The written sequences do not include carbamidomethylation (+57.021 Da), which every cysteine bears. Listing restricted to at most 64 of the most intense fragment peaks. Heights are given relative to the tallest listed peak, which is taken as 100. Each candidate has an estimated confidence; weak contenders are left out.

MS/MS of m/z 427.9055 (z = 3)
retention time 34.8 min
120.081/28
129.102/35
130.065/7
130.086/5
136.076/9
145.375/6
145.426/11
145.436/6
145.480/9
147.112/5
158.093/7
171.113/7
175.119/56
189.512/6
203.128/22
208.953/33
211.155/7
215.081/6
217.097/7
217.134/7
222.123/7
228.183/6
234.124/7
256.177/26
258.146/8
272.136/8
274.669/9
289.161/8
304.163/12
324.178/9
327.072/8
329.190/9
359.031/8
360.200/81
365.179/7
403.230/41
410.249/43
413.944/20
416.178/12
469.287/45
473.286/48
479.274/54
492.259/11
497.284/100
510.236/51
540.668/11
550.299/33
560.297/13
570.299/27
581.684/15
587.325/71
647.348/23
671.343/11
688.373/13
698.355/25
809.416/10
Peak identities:
y1+ +R 175.12
y2+ +N 289.16
y3+ +A 360.20
y4+ +L 473.29
y5+ +N 587.33
y6+ +T 688.37
b2+ +RV 256.18
b4+ +PG 410.25
b5+ +S 497.28
b8+ +PTN 809.42
y1-NH3+ 158.09
y2-NH3+ 272.14
y5-NH3+ 570.30
y6-NH3+ 671.34
b2-NH3++ 120.08
b5-H2O+ 479.27
a2+ 228.18
a5+ 469.29
Sequences that fit: {"RVPGSPTNLANR": "very strong, 99%"}
Molecular formula: C53H92N20O17
Monoisotopic mass: 1280.6949 Da
Matched intensity: 55%
Bonds covered: 9 of 11
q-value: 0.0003
Protein match: Basement membrane-specific heparan sulfate proteoglycan core protein (HSPG2, P98160)
Species: Homo sapiens
Measured neutral mass: 1280.695 Da
Order not fixed by the main ion series: R1-V2, P3-G4

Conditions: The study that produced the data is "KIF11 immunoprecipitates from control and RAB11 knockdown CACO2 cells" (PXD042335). The analysed material came from Homo sapiens. Recorded for this sample: strain: Caco2; material: cell lysate immunoprecipitate; genotype: RAB11 knockdown; treatment: anti-KIF11 immunoprecipitation. The proteins had been digested by trypsin. The spectra come from Q Exactive HF, and fragmentation was by HCD.